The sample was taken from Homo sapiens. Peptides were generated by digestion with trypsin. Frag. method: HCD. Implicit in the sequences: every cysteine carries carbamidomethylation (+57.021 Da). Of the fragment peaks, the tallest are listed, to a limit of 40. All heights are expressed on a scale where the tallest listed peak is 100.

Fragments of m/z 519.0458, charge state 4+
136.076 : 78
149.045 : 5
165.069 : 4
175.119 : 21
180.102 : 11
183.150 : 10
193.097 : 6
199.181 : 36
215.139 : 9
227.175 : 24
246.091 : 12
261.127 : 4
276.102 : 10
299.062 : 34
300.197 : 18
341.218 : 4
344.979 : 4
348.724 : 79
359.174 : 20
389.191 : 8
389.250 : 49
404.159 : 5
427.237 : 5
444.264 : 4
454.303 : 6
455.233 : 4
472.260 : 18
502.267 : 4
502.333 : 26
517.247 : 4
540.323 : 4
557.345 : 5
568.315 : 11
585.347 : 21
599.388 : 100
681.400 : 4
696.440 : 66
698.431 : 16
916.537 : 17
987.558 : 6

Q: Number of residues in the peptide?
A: The peptide is 18 residues long.

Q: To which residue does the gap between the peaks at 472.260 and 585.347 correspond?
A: A residue mass of 113.084, that of leucine or isoleucine (L/I), matches the observed gap of 113.087.

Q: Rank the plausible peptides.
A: LLMNLILM[Oxidation]QAGYPPITIR
Certainty: 0.99

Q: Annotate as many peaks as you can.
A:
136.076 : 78 [immonium Y]
149.045 : 5 [?]
165.069 : 4 [?]
175.119 : 21 [y1]
180.102 : 11 [?]
183.150 : 10 [?]
193.097 : 6 [?]
199.181 : 36 [a2]
215.139 : 9 [int. IT]
227.175 : 24 [b2]
246.091 : 12 [int. MN]
261.127 : 4 [int. LM[Oxidation]]
276.102 : 10 [int. M[Oxidation]Q]
299.062 : 34 [?]
300.197 : 18 [y5++]
341.218 : 4 [int. NLI]
344.979 : 4 [?]
348.724 : 79 [y6++]
359.174 : 20 [int. LMN]
389.191 : 8 [?]
389.250 : 49 [y3]
404.159 : 5 [int. M[Oxidation]QAG]
427.237 : 5 [?]
444.264 : 4 [a4]
454.303 : 6 [int. NLIL]
455.233 : 4 [b4-NH3]
472.260 : 18 [b4]
502.267 : 4 [int. ILM[Oxidation]Q]
502.333 : 26 [y4]
517.247 : 4 [?]
540.323 : 4 [?]
557.345 : 5 [a5]
568.315 : 11 [b5-NH3]
585.347 : 21 [b5]
599.388 : 100 [y5]
681.400 : 4 [b6-NH3]
696.440 : 66 [y6]
698.431 : 16 [b6]
916.537 : 17 [?]
987.558 : 6 [y9]

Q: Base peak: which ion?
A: That's y5 at m/z 599.388, in other words the last 5 residues (PITIR), charge 1+.